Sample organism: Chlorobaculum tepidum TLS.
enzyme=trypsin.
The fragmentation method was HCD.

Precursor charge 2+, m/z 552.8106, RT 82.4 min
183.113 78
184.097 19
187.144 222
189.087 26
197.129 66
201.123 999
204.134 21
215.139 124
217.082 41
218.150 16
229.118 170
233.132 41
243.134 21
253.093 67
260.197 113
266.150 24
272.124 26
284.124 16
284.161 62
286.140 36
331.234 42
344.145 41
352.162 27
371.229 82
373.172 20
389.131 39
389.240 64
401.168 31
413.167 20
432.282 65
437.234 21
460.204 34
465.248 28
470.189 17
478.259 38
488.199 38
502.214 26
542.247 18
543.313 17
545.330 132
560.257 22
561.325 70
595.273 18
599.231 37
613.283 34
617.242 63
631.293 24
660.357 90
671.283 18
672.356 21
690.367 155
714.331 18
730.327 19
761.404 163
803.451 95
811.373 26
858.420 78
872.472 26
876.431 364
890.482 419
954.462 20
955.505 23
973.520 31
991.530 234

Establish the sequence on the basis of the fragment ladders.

Given a precursor m/z of 552.8106 and a charge of 2+, the neutral mass equals 1103.607 Da.

y series from the C-terminal end, starting value H2O + H+ (19.018):
y2 260.197: +241.179 = a gap that fits K + L/I (order open)
y3 331.234: +71.037 = A
y4 432.282: +101.048 = T
y5 561.325: +129.043 = E
y6 690.367: +129.042 = E
y7 803.451: +113.084 = L/I
y8 890.482: +87.031 = S
y9 991.530: +101.048 = T
From the final y ion to the full peptide (MH+): 113.08 = L/I

That gives LTSLEETA<gap 241.179>; these steps do not settle the rest. Mass does not tell L from I, so L stands for either.

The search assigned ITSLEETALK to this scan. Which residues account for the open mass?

241.179: LK, 241.179 by calculation
Total: 1103.607 Da calculated, 1103.607 Da from the precursor.

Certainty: 99%
Assignments: 260.197: y(2); 331.234: y(3); 432.282: y(4); 561.325: y(5); 690.367: y(6); 803.451: y(7); 890.482: y(8); 991.530: y(9); 215.139: b(2); 543.313: y(5)-H2O; 672.356: y(6)-H2O; 872.472: y(8)-H2O; 437.234: y(8)-NH3(2+); 973.520: y(9)-H2O; 197.129: b(2)-H2O; 284.161: b(3)-H2O; 187.144: a(2)
Another precursor seems to contribute: DLDTDGVEIK (2+, m/z 552.77): 229.118: b(2); 344.145: b(3); 389.240: y(3); 545.330: y(5); 617.242: b(6); 660.357: y(6); 761.404: y(7); 876.431: y(8)